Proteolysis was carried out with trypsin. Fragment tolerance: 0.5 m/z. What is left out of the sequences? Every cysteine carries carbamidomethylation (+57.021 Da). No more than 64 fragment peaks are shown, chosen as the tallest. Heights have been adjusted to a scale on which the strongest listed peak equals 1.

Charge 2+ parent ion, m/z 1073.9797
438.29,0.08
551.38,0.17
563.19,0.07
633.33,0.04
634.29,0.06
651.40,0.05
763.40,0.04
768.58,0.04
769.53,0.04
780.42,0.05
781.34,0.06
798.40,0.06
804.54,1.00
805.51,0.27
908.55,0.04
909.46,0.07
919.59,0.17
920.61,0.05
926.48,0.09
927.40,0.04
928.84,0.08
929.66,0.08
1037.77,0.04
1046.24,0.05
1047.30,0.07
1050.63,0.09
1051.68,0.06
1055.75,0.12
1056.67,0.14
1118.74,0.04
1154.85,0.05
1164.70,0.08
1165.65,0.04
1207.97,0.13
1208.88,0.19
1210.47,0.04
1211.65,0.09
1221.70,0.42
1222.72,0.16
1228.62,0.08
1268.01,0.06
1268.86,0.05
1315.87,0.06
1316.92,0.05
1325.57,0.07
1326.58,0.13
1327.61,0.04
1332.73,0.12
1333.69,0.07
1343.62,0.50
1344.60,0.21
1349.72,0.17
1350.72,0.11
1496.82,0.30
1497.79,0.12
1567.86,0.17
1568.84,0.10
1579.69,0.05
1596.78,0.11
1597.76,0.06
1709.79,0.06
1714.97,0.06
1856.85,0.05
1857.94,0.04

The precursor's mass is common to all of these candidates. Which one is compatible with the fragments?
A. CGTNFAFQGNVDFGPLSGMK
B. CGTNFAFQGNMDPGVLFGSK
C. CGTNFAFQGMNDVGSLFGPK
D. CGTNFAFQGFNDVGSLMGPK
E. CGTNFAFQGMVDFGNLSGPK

Candidate B: CGTNFAFQGNMDPGVLFGSK. Matching b and y ions: 10 for A, 19 for B, 13 for C, 9 for D and 9 for E.

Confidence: firm, 99%
Fragment matches: 438.29 y4 | 551.38 y5 | 804.54 y8 | 919.59 y9 | 1050.63 y10 | 1164.70 y11 | 1221.70 y12 | 1349.72 y13 | 1496.82 y14 | 1567.86 y15 | 1714.97 y16 | 651.40 b6 | 798.40 b7 | 926.48 b8 | 1228.62 b11 | 1343.62 b12 | 1596.78 b15 | 1709.79 b16 | 1856.85 b17 | 1332.73 y13-NH3 | 563.19 b5-NH3 | 633.33 b6-H2O | 634.29 b6-NH3 | 780.42 b7-H2O | 781.34 b7-NH3 | 908.55 b8-H2O | 909.46 b8-NH3 | 1211.65 b11-NH3 | 1325.57 b12-H2O | 1326.58 b12-NH3 | 1579.69 b15-NH3 | 805.51 y8 iso1 | 920.61 y9 iso1 | 927.40 b8 iso1 | 1051.68 y10 iso1 | 1165.65 y11 iso1 | 1222.72 y12 iso1 | 1327.61 b12-NH3 iso1 | 1333.69 y13-NH3 iso1 | 1344.60 b12 iso1 | 1350.72 y13 iso1 | 1497.79 y14 iso1 | 1568.84 y15 iso1 | 1597.76 b15 iso1 | 1857.94 b17 iso1